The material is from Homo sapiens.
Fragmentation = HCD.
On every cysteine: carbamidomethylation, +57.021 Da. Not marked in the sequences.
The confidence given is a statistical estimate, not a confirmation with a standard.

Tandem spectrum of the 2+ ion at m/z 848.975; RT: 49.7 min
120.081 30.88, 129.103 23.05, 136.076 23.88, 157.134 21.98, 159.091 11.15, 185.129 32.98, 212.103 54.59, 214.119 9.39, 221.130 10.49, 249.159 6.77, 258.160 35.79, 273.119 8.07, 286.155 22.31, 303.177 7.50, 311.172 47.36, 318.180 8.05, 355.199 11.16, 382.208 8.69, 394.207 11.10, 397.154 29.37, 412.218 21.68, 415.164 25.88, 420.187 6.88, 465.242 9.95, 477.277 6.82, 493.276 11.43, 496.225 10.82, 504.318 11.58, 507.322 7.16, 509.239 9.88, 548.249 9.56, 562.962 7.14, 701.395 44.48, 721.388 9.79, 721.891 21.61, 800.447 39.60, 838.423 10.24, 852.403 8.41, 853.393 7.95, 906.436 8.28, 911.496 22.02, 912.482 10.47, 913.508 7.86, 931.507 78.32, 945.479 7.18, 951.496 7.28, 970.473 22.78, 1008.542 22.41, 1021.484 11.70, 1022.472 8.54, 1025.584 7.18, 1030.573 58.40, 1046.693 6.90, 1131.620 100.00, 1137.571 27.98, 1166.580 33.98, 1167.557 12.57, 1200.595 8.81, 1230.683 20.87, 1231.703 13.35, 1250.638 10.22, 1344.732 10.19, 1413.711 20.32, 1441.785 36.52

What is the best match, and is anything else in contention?
AIAPNVTVMVGELVGAR [99%]

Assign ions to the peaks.
a(2) at 157.134 | b(2) at 185.129 | y(3) at 303.177 | internal PNV at 311.172 | internal APNV at 382.208 | internal PNVT at 412.218 | y(7) at 701.395 | y(9) at 931.507 | y(10) at 1030.573 | y(11) at 1131.620 | y(12) at 1230.683 | y(13) at 1344.732 | y(14) at 1441.785

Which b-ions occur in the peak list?
b2.

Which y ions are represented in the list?
y3, y7, y9, y10, y11, y12, y13 and y14.

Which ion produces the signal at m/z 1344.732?
m/z 1344.732 is labelled y(13), which refers to the last 13 residues (NVTVMVGELVGAR), charge 1+.

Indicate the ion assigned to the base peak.
The signal at m/z 1131.620 corresponds to y(11), namely the last 11 residues (TVMVGELVGAR), charge 1+.